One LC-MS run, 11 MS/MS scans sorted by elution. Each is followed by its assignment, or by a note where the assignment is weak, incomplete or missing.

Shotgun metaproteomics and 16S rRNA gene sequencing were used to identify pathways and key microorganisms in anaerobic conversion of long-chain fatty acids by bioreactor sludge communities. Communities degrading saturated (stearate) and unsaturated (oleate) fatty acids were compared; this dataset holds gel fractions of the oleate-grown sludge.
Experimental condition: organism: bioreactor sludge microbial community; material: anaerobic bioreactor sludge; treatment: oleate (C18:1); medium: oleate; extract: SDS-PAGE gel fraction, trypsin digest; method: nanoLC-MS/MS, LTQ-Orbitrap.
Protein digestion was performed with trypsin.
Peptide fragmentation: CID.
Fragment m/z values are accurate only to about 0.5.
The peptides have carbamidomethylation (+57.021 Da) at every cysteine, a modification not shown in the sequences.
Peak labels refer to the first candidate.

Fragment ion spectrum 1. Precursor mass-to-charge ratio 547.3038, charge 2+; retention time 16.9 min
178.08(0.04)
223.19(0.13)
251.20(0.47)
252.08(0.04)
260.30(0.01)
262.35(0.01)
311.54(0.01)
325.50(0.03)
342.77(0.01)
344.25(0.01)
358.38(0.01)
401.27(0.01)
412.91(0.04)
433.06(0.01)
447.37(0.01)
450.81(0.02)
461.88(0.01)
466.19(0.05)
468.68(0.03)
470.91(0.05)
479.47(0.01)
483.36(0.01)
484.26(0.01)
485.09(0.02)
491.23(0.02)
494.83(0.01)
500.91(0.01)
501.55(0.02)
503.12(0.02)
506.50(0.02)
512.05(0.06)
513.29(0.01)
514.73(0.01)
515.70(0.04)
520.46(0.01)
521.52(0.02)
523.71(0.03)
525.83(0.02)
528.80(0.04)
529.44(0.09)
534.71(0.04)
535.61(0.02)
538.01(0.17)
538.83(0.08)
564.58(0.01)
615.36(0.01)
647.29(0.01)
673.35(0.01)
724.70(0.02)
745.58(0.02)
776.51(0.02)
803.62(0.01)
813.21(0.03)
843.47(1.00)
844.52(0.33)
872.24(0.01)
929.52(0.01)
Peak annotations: 843.47 = y8, 251.20 = b2, 223.19 = a2, 538.01 = precursor-H2O^2, 844.52 = y8 iso1
Candidate: HIPVIASNDK, probability 80%
Precursor neutral mass: 1092.593 Da

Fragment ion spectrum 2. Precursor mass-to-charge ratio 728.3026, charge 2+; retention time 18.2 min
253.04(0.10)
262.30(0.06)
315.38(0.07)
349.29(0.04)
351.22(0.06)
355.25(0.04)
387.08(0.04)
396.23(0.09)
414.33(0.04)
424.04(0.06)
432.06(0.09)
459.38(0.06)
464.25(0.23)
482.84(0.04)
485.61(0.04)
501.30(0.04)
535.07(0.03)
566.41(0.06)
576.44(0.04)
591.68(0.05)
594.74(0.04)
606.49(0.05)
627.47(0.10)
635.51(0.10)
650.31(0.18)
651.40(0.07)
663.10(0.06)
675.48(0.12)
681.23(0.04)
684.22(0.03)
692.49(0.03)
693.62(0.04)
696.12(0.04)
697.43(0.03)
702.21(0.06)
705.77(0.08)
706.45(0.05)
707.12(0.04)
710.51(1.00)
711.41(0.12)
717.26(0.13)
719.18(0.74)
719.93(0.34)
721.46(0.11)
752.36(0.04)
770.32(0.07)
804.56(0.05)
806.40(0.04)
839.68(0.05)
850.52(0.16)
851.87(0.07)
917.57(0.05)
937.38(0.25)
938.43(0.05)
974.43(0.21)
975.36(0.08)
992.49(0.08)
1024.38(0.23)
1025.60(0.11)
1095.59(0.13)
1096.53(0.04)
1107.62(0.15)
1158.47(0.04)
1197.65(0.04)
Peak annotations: 262.30 = y2, 349.29 = y3, 464.25 = y4, 650.31 = y5, 721.46 = y6, 850.52 = y7, 937.38 = y8, 1024.38 = y9, 1095.59 = y10, 627.47 = y12^2, 432.06 = b5, 606.49 = b7, 806.40 = b9, 992.49 = b10, 1107.62 = b11, 414.33 = b5-H2O, 501.30 = b6-H2O, 717.26 = b8-H2O, 974.43 = b10-H2O, 719.18 = precursor-H2O^2, 651.40 = y5 iso1, 938.43 = y8 iso1, 975.36 = b10-H2O iso1, 1096.53 = y10 iso1
Candidate: SDGTASSEAWDSSR, probability 99%
Monoisotopic mass: 1454.5910 Da
Mass error: -0.2 ppm
Share of listed intensity explained: 48%
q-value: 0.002
Precursor neutral mass: 1454.591 Da
Order not fixed by the main ion series: S1-D2, G3-T4, S13-R14

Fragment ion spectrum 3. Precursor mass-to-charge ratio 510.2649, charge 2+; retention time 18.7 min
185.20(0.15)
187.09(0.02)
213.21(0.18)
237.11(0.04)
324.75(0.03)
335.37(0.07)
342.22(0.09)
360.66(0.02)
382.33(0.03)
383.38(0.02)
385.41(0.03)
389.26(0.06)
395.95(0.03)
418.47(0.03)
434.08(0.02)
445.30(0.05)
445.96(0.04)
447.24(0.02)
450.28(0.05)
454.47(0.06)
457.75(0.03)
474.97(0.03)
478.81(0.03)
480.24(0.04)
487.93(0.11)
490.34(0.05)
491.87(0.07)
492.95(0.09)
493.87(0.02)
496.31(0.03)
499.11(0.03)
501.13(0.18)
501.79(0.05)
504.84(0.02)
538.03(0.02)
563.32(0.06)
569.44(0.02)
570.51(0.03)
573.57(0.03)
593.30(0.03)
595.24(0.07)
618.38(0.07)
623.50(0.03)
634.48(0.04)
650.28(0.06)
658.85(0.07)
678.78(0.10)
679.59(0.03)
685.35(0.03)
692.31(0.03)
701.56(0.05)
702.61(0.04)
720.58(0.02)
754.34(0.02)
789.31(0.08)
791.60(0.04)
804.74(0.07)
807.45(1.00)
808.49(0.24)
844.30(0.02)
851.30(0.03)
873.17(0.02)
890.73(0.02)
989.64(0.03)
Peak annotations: 335.37 = y3, 450.28 = y4, 563.32 = y5, 807.45 = y7, 213.21 = b2, 342.22 = b3, 570.51 = b5, 685.35 = b6, 789.31 = y7-H2O, 754.34 = b7-H2O, 185.20 = a2, 501.13 = precursor-H2O^2, 808.49 = y7 iso1
Candidate: LVEDIDSTK, probability 99%
Monoisotopic mass: 1018.5183 Da
Mass error: -2.9 ppm
Share of listed intensity explained: 52%
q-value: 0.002
Precursor neutral mass: 1018.515 Da
Order not fixed by the main ion series: L1-V2, S7-K9

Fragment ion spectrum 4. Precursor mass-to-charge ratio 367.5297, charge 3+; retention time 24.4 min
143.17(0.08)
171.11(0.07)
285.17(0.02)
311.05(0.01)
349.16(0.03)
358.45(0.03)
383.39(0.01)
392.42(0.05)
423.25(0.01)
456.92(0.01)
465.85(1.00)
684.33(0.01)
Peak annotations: 392.42 = y7^2, 465.85 = y8^2, 171.11 = b2, 143.17 = a2
Candidate: GLFVDGIDHK, probability 90%
Monoisotopic mass: 1099.5662 Da
Mass error: +1.0 ppm
Share of listed intensity explained: 91%
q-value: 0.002
Precursor neutral mass: 1099.567 Da
Order not fixed by the main ion series: G1-L2, V4-K10

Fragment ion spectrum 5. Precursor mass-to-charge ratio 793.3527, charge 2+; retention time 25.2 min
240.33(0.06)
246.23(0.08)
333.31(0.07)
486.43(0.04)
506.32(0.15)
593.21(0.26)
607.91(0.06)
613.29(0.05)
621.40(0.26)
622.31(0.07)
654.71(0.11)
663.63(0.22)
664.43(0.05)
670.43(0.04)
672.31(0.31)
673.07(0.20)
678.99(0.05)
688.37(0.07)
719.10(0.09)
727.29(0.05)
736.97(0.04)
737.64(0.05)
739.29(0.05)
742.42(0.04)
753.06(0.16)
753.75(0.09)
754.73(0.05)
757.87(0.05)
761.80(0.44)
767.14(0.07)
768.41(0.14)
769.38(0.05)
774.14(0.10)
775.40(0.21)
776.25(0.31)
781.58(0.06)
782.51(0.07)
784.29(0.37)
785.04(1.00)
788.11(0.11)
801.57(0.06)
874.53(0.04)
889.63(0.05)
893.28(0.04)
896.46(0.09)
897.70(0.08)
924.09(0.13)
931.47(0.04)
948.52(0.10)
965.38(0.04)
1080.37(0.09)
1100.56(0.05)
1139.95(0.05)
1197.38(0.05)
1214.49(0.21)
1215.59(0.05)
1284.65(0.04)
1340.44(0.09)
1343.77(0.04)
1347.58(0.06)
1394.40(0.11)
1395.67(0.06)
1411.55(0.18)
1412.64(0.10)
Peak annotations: 246.23 = y2, 506.32 = y4, 621.40 = y5, 768.41 = y6, 896.46 = y7, 1100.56 = y9, 1214.49 = y10, 607.91 = y10^2, 1343.77 = y11, 736.97 = y12^2, 486.43 = b4, 965.38 = b8, 1080.37 = b9, 1340.44 = b11, 1411.55 = b12, 948.52 = b8-NH3, 672.31 = y11^2 or b6-H2O, 784.29 = precursor-H2O^2, 622.31 = y5 iso1, 769.38 = y6 iso1, 1215.59 = y10 iso1, 1412.64 = b12 iso1
Candidate: LEENGM[+15.9949]QFDM[+15.9949]LAR, probability 99%
Monoisotopic mass: 1584.6912 Da
Mass error: -0.2 ppm
Share of listed intensity explained: 34%
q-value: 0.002
Precursor neutral mass: 1584.691 Da
Order not fixed by the main ion series: G5-M6, M10-L11

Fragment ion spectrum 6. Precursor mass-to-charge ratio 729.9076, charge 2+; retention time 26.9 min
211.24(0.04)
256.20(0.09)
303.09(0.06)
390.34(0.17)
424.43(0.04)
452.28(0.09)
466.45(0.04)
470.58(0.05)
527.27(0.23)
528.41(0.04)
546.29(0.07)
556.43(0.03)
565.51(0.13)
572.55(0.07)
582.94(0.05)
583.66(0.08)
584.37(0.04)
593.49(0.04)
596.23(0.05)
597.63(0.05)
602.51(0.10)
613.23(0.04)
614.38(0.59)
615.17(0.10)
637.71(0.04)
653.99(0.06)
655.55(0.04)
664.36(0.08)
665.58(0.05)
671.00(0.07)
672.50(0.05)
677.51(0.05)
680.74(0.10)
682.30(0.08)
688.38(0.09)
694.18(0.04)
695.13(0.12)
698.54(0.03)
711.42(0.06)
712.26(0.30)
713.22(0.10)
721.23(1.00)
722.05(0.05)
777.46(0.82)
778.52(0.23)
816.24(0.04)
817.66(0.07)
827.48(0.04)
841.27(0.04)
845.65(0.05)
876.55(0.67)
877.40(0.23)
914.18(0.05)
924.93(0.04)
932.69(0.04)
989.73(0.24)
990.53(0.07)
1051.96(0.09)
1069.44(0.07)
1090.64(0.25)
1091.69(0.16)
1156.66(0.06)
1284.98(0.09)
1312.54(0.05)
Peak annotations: 390.34 = y3, 527.27 = y4, 614.38 = y5, 777.46 = y6, 876.55 = y7, 989.73 = y8, 1090.64 = y9, 602.51 = y10^2, 680.74 = y12^2, 256.20 = b3, 583.66 = b6, 845.65 = b8, 932.69 = b9, 1156.66 = b11, 452.28 = b5-H2O, 565.51 = b6-H2O, 817.66 = a8, 721.23 = precursor-H2O^2, 528.41 = y4 iso1, 778.52 = y6 iso1, 877.40 = y7 iso1, 990.53 = y8 iso1, 1091.69 = y9 iso1
Candidate: VGVITLVYSHSQR, probability 99%
Monoisotopic mass: 1457.7991 Da
Mass error: +1.1 ppm
Share of listed intensity explained: 68%
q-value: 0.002
Precursor neutral mass: 1457.801 Da
Order not fixed by the main ion series: G2-V3, Q12-R13

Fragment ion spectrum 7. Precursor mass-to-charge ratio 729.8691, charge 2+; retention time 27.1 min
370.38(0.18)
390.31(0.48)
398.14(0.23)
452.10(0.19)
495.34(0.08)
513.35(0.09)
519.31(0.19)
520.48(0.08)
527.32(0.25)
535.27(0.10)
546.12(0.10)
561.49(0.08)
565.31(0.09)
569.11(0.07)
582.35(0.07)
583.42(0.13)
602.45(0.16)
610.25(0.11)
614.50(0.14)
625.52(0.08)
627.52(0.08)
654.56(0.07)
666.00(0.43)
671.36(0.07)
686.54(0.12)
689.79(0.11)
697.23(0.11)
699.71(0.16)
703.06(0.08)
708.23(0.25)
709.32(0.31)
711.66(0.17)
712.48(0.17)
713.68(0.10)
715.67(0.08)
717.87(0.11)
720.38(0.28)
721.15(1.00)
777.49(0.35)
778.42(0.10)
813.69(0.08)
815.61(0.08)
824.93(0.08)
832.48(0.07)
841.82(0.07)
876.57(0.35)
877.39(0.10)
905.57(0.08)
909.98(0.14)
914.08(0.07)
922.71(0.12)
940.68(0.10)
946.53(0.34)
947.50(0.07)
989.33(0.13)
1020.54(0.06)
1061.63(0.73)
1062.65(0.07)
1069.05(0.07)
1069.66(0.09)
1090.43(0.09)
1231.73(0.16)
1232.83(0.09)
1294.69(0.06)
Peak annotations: 390.31 = y4, 519.31 = y5, 832.48 = y8, 946.53 = y9, 1061.63 = y10, 1231.73 = y12, 666.00 = y13^2, 513.35 = b6, 627.52 = b7, 1069.66 = b11, 815.61 = y8-NH3, 495.34 = b6-H2O, 610.25 = b7-NH3, 1294.69 = b14-H2O, 370.38 = a5, 721.15 = precursor-H2O^2, 520.48 = y5 iso1, 947.50 = y9 iso1, 1062.65 = y10 iso1, 1232.83 = y12 iso1
Candidate: AGVGIDNVDVEAATK, probability 90%
Monoisotopic mass: 1457.7362 Da
Mass error: -8.6 ppm
Share of listed intensity explained: 43%
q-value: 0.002
Precursor neutral mass: 1457.724 Da
Order not fixed by the main ion series: A1-G2, G4-I5, V8-V10, A12-K15

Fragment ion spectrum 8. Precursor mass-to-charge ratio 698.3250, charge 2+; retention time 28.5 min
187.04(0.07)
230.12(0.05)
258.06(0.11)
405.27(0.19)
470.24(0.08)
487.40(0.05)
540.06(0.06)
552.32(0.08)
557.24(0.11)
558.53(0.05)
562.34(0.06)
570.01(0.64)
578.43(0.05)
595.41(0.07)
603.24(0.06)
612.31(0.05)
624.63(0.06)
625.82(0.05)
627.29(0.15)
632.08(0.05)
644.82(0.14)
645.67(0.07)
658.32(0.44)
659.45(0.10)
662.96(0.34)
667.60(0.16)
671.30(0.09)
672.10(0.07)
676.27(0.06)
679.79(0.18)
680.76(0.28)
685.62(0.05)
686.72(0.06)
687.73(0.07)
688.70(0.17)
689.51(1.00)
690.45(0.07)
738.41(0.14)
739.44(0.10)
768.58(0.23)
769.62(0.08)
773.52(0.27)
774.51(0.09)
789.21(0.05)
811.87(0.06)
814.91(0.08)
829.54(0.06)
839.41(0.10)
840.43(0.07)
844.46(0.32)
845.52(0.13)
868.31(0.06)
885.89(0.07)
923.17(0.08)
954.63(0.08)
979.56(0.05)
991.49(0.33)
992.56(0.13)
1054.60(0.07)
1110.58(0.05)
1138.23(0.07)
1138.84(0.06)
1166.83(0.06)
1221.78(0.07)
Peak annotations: 470.24 = y4, 557.24 = y5, 658.32 = y6, 773.52 = y7, 844.46 = y8, 991.49 = y9, 570.01 = y10^2, 662.96 = y11^2, 258.06 = b2, 405.27 = b3, 552.32 = b4, 738.41 = b6, 839.41 = b7, 230.12 = a2, 595.41 = a5, 689.51 = precursor-H2O^2, 659.45 = y6 iso1, 774.51 = y7 iso1, 840.43 = b7 iso1, 845.52 = y8 iso1, 992.56 = y9 iso1
Candidate: AWFFADTSGTHR, probability 99%
Monoisotopic mass: 1394.6367 Da
Mass error: -0.9 ppm
Share of listed intensity explained: 57%
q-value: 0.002
Precursor neutral mass: 1394.635 Da
Order not fixed by the main ion series: G9-R12

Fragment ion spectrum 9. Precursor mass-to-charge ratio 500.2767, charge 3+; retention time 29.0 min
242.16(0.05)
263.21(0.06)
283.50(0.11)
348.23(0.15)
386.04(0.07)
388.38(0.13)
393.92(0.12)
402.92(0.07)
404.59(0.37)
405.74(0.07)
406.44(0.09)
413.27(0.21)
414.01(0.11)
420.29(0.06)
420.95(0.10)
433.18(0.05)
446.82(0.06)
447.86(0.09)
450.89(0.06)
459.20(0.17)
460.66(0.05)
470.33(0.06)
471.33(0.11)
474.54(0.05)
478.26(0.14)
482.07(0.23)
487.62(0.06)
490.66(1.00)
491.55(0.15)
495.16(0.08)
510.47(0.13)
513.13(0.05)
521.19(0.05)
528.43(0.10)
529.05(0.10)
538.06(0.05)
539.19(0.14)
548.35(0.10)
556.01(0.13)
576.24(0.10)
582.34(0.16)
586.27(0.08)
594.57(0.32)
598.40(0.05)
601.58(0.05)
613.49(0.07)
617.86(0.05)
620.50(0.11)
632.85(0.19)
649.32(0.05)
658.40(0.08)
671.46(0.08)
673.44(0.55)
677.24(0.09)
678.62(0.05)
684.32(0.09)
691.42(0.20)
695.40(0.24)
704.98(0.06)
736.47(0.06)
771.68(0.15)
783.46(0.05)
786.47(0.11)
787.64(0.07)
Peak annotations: 576.24 = y6, 691.42 = y7, 402.92 = y8^2, 459.20 = y9^2, 242.16 = b3, 582.34 = b7, 695.40 = b8, 348.23 = b8^2, 548.35 = b12^2, 677.24 = b15^2, 673.44 = y7-H2O, 404.59 = b9^2 or y4
Candidate: IGAPATAIIDTAGAEK, probability 90%
Monoisotopic mass: 1497.8039 Da
Mass error: +2.9 ppm
Share of listed intensity explained: 28%
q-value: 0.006
Precursor neutral mass: 1497.808 Da
Order not fixed by the main ion series: I1-A3, P4-A7, T11-A12, G13-E15

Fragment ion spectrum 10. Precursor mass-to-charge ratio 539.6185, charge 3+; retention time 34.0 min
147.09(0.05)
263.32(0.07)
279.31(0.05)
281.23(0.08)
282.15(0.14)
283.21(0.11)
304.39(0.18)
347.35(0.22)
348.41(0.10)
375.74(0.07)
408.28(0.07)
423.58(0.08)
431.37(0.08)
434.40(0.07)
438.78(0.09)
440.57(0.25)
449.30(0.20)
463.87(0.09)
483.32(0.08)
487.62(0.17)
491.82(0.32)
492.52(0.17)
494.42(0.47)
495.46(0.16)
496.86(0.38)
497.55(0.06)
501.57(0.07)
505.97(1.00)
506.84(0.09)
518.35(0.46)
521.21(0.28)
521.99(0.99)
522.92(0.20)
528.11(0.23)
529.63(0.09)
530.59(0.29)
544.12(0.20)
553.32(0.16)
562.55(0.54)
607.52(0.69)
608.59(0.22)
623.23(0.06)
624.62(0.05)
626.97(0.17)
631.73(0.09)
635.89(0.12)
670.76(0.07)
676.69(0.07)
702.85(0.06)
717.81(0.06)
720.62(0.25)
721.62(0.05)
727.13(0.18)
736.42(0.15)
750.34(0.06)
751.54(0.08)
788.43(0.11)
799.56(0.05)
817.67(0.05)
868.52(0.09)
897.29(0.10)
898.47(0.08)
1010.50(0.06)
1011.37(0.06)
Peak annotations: 147.09 = y1, 347.35 = y3, 494.42 = y4, 607.52 = y5, 304.39 = y5^2, 720.62 = y6, 434.40 = y7^2, 491.82 = y8^2, 750.34 = b7, 375.74 = b7^2, 897.29 = b8, 449.30 = b8^2, 1010.50 = b9, 505.97 = b9^2, 562.55 = b10^2, 635.89 = b11^2, 440.57 = b8-H2O^2, 496.86 = b9-H2O^2, 626.97 = b11-H2O^2, 727.13 = b13-H2O^2, 282.15 = a3, 495.46 = y4 iso1, 608.59 = y5 iso1, 721.62 = y6 iso1
Candidate: TAHLPDDM[+15.9949]LLFSIK, probability 99%
Monoisotopic mass: 1615.8280 Da
Mass error: +3.5 ppm
Share of listed intensity explained: 52%
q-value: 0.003
Precursor neutral mass: 1615.834 Da
Order not fixed by the main ion series: T1-D6, S12-I13

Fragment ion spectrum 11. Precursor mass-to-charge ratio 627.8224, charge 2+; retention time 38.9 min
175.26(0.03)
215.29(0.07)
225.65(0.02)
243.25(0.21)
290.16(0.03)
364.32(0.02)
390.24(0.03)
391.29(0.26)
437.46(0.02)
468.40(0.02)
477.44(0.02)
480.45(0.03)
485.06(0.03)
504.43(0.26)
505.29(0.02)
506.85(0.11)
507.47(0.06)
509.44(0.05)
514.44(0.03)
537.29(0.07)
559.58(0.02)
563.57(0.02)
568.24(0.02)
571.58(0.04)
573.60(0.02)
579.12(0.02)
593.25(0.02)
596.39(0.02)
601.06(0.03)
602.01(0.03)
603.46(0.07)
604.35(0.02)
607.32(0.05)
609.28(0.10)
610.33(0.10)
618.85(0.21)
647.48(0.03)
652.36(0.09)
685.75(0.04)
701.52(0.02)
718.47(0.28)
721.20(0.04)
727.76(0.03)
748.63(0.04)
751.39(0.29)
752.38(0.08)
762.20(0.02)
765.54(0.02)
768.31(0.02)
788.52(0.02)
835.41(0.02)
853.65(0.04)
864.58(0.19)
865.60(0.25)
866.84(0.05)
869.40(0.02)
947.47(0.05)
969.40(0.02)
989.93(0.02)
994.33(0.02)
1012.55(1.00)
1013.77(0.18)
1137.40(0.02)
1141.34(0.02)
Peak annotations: 175.26 = y1, 290.16 = y2, 391.29 = y3, 504.43 = y4, 603.46 = y5, 718.47 = y6, 865.60 = y7, 1012.55 = y8, 506.85 = y8^2, 571.58 = y9^2, 243.25 = b2, 390.24 = b3, 537.29 = b4, 652.36 = b5, 751.39 = b6, 864.58 = b7, 215.29 = a2, 509.44 = a4, 618.85 = precursor-H2O^2, 505.29 = y4 iso1, 604.35 = y5 iso1, 752.38 = b6 iso1
Candidate: IEFFDVLTDR, probability 99%
Monoisotopic mass: 1253.6292 Da
Mass error: +0.8 ppm
Share of listed intensity explained: 72%
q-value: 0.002
Precursor neutral mass: 1253.630 Da
Order not fixed by the main ion series: none